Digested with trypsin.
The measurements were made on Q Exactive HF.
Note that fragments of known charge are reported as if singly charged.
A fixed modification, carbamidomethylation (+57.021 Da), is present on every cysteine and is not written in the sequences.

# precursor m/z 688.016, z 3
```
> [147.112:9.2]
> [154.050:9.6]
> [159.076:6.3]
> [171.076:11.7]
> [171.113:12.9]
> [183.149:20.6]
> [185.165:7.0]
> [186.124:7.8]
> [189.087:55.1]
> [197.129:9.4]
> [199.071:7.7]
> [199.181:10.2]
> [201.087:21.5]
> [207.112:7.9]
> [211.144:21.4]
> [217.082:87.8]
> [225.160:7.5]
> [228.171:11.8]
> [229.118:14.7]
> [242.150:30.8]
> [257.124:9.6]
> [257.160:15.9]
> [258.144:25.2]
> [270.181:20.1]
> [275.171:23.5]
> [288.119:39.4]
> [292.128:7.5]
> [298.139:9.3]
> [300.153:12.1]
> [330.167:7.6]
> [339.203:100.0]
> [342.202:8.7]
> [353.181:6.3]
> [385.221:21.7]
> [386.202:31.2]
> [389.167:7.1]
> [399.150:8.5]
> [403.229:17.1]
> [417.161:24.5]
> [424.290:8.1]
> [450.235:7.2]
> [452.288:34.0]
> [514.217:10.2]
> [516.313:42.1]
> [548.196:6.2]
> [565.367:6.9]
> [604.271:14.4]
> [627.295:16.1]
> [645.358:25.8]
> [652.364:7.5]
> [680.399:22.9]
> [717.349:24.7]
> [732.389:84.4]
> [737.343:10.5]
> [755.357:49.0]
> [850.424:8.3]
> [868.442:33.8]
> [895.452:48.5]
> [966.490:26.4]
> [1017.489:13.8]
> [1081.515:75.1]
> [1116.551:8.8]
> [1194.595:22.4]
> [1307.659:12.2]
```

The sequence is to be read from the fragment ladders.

Precursor: m/z 688.016; charge: 3+; neutral mass: 2061.026 Da.

Reading from the C-terminal end, the y series starts at water plus a proton (19.018):
y1 147.112: +128.094 = K
y2 275.171: +128.059 = Q
y3 403.229: +128.058 = Q
y4 516.313: +113.084 = L/I
y5 645.358: +129.045 = E
y6 732.389: +87.031 = S
y7 895.452: +163.063 = Y
y8 966.490: +71.038 = A
y9 1081.515: +115.025 = D
y10 1194.595: +113.080 = L/I
Gap between the last y ion and the whole peptide (MH+): 867.44 = an unread stretch

b ladder, read from the N-terminal end, beginning with a proton (1.007):
b2 217.082: +216.075 = maybe D + T, or E + S; order not shown
b3 288.119: +71.037 = A
b4 417.161: +129.042 = E
b5 514.217: +97.056 = P
b6 627.295: +113.078 = L/I
b7 755.357: +128.062 = Q
b8 868.442: +113.085 = L/I

These singly charged ions give only part of the sequence: [gap 216.075]AEPLQLLDAYSELQQK. I and L are not distinguished.

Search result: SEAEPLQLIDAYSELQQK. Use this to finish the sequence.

216.075 Da is SE, whose residues add up to 216.075.
The whole peptide comes to 2061.027 Da, against 2061.026 measured.

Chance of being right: 99%
Annotated peaks: y(1)+ +K (147.112) | y(2)+ +Q (275.171) | y(3)+ +Q (403.229) | y(4)+ +L (516.313) | y(5)+ +E (645.358) | y(6)+ +S (732.389) | y(7)+ +Y (895.452) | y(8)+ +A (966.490) | y(9)+ +D (1081.515) | y(10)+ +I (1194.595) | b(2)+ +SE (217.082) | b(3)+ +A (288.119) | b(4)+ +E (417.161) | b(5)+ +P (514.217) | b(6)+ +L (627.295) | b(7)+ +Q (755.357) | b(8)+ +L (868.442) | y(2)-H2O+ (257.160) | y(2)-NH3+ (258.144) | y(3)-H2O+ (385.221) | y(3)-NH3+ (386.202) | b(2)-H2O+ (199.071) | b(4)-H2O+ (399.150) | b(7)-H2O+ (737.343) | b(8)-H2O+ (850.424) | a(2)+ (189.087) | a(4)+ (389.167) | internal PL-CO (183.149) | internal EA (201.087) | internal PL (211.144) | internal ID (229.118) | internal LQ (242.150) | internal QQ (257.124) | internal AEP (298.139) | internal IDA (300.153) | internal SEL (330.167) | internal PLQ (339.203) | internal LID (342.202) | internal PLQL (452.288) | internal PLQLI (565.367) | internal PLQLID (680.399)